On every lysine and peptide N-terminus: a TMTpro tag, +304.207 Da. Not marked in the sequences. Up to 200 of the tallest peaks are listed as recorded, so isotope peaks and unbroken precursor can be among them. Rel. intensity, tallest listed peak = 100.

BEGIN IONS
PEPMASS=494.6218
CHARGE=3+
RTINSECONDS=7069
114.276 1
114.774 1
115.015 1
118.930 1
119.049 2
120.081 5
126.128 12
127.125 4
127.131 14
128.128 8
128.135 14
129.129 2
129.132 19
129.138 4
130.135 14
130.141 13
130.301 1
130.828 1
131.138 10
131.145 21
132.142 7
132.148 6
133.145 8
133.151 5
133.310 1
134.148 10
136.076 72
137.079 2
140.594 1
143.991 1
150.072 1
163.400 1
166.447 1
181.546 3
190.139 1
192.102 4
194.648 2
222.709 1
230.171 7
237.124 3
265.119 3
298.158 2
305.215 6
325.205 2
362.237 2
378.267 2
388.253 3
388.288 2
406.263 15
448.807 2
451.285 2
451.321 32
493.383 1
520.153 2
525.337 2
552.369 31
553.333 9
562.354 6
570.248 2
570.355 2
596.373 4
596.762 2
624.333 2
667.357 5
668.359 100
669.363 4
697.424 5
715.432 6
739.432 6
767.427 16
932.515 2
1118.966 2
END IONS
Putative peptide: TFDVYTK
Confidence: 99%
Modifications: only the fixed ones; Formula: C57[13C]14H110N10[15N]4O19; Error: +0.9 ppm; Bond coverage: 6 of 6; From protein: Protein SCAI (Scai, Q8C8N2); Taxon: Mus musculus; Observed mass: 1480.844 Da; Order taken from the database: none
Peak labels: {"120.081": "imm F", "126.128": "tag reporter", "127.125": "tag reporter", "127.131": "tag reporter", "128.128": "tag reporter", "128.135": "tag reporter", "129.129": "tag reporter", "129.132": "tag reporter", "129.138": "tag reporter", "130.135": "tag reporter", "130.141": "tag reporter", "131.138": "tag reporter", "131.145": "tag reporter", "132.142": "tag reporter", "132.148": "tag reporter", "133.145": "tag reporter", "133.151": "tag reporter", "134.148": "tag reporter", "136.076": "imm Y", "137.079": "imm Y iso1", "237.124": "int. YT-CO", "265.119": "int. YT", "305.215": "tag ion", "378.267": "a1", "406.263": "b1", "451.321": "y1", "525.337": "a2", "552.369": "y2", "553.333": "b2", "668.359": "b3", "669.363": "b3 iso1", "697.424": "y3-H2O", "715.432": "y3", "739.432": "a4", "767.427": "b4"}

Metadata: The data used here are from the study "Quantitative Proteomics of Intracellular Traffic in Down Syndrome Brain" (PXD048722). Sample from Mus musculus. Digestion enzyme: trypsin. Instrument | Orbitrap Fusion.